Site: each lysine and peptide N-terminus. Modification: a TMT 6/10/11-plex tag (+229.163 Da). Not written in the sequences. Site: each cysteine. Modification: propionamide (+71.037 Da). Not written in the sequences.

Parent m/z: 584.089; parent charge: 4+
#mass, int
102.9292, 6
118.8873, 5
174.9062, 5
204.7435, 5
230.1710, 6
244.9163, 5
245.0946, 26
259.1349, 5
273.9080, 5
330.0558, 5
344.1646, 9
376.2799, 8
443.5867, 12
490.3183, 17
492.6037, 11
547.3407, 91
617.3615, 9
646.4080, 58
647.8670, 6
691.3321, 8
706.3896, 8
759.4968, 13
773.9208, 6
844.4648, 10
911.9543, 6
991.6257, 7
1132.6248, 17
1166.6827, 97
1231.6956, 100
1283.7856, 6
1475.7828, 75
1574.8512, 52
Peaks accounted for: tag ion at 230.1710; internal PM(+15.99) at 245.0946; internal VPM(+15.99) at 344.1646; y1 at 376.2799; y2 at 490.3183; y3 at 547.3407; y4 at 646.4080; y5 at 759.4968; b11^2 at 844.4648; b6 at 1132.6248; b7 at 1231.6956; b9 at 1475.7828; b10 at 1574.8512
Proposed sequence: VKDSEDVPM(+15.99)VLVGNK (0.98)
Modified residues: oxidation on M9
Molecular formula: C94[13C]12H180N21[15N]3O31S
Calculated monoisotopic mass: 2332.3281 Da
Bonds covered: 8 of 14
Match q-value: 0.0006
Source protein: GTPase KRas (Kras, P32883)
Protein positions: 103-117
Protein's organism: Mus musculus
Precursor neutral mass: 2332.327 Da
Stretches of unproven order: V1-D6, P8-M9

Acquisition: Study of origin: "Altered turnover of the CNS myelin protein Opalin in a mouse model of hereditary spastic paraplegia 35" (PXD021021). The sample was sourced from Mus musculus. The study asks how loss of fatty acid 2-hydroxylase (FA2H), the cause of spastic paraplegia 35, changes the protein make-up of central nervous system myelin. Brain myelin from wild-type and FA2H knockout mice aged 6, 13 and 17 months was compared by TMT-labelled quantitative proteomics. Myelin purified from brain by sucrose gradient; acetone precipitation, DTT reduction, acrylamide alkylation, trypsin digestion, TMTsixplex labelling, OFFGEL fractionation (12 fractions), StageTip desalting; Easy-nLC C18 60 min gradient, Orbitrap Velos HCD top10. The sample: material: brain myelin; mixed conditions: wild type and FA2H knockout at 6, 13 and 17 months. The enzyme used for digestion was trypsin. Recorded on LTQ Orbitrap Velos. Where isotope peaks gave a fragment's charge, it was converted to its singly charged m/z.